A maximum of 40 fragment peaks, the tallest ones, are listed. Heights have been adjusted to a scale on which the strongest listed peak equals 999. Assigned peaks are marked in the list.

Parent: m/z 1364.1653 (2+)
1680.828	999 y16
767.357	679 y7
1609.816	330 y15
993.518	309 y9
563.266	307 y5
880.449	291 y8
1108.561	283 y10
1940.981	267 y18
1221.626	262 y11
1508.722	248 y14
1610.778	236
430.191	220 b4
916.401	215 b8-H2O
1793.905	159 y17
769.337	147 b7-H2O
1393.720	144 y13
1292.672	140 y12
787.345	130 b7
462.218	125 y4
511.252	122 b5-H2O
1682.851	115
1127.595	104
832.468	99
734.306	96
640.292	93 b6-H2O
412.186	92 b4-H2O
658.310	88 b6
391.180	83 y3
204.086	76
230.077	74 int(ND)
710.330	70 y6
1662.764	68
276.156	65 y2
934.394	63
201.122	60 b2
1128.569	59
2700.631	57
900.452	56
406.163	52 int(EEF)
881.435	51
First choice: SINDVEEFIATDTAIDILGFTADEK (confident)
Modifications: none
Monoisotopic mass: 2726.3174 Da
Precursor error: -0.5 ppm
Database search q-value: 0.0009
Measured neutral mass: 2726.316 Da

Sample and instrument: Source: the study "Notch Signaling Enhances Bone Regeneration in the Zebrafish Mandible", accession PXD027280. The sample comes from Danio rerio. Proteolytic enzyme: trypsin. Instrument: Q Exactive HF. The software merged each recognised isotope cluster into one peak at charge 1.